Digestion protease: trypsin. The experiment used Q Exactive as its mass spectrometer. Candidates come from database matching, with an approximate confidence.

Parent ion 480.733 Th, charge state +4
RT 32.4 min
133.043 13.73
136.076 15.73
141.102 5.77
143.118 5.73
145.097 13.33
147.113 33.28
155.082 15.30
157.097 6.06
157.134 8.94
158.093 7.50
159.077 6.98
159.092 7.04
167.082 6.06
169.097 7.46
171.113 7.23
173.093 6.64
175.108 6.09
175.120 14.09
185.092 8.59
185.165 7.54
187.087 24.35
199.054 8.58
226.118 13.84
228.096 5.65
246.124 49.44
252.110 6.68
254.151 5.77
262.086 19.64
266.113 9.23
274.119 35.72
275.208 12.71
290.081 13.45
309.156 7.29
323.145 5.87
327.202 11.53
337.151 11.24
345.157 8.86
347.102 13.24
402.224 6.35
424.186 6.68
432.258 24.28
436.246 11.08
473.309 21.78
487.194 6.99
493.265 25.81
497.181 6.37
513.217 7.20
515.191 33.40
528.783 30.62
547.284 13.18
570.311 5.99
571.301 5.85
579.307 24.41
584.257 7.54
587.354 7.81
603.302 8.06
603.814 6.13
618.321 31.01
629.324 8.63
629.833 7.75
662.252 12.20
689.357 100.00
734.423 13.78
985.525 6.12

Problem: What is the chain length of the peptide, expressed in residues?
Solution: Number of residues: 18.

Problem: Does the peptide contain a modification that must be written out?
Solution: Yes - carbamidomethylation on C1.

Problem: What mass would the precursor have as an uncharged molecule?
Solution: 1918.903 Da, from (m/z − 1.00728) × 4.

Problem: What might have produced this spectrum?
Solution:
1. C[Carbamidomethyl]EGPAFTTAGGHFNPTKK, near certain

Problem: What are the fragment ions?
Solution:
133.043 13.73 a1
136.076 15.73 n/a
141.102 5.77 n/a
143.118 5.73 n/a
145.097 13.33 n/a
147.113 33.28 y1
155.082 15.30 n/a
157.097 6.06 n/a
157.134 8.94 n/a
158.093 7.50 n/a
159.077 6.98 n/a
159.092 7.04 n/a
167.082 6.06 n/a
169.097 7.46 n/a
171.113 7.23 n/a
173.093 6.64 n/a
175.108 6.09 n/a
175.120 14.09 n/a
185.092 8.59 n/a
185.165 7.54 n/a
187.087 24.35 n/a
199.054 8.58 n/a
226.118 13.84 int GPA
228.096 5.65 n/a
246.124 49.44 n/a
252.110 6.68 int GGH
254.151 5.77 n/a
262.086 19.64 a2
266.113 9.23 n/a
274.119 35.72 n/a
275.208 12.71 y2
290.081 13.45 b2
309.156 7.29 n/a
323.145 5.87 int AGGH
327.202 11.53 int PTK
337.151 11.24 n/a
345.157 8.86 n/a
347.102 13.24 b3
402.224 6.35 n/a
424.186 6.68 n/a
432.258 24.28 n/a
436.246 11.08 y7²⁺
473.309 21.78 y4
487.194 6.99 n/a
493.265 25.81 y9²⁺
497.181 6.37 b5-H2O
513.217 7.20 n/a
515.191 33.40 b5
528.783 30.62 y10²⁺
547.284 13.18 n/a
570.311 5.99 n/a
571.301 5.85 n/a
579.307 24.41 y11²⁺
584.257 7.54 n/a
587.354 7.81 y5
603.302 8.06 n/a
603.814 6.13 n/a
618.321 31.01 n/a
629.324 8.63 n/a
629.833 7.75 y12²⁺
662.252 12.20 n/a
689.357 100.00 n/a
734.423 13.78 y6
985.525 6.12 y9

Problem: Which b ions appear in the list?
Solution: b2, b3 and b5.

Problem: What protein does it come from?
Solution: Superoxide dismutase [Cu-Zn] (sodC, Q1D024), residues 97 to 114.

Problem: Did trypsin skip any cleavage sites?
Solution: The chain stayed uncut after K17, which makes 1.

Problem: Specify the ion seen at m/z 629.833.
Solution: That's y12²⁺ at m/z 629.833, in other words the last 12 residues (TTAGGHFNPTKK), charge 2+.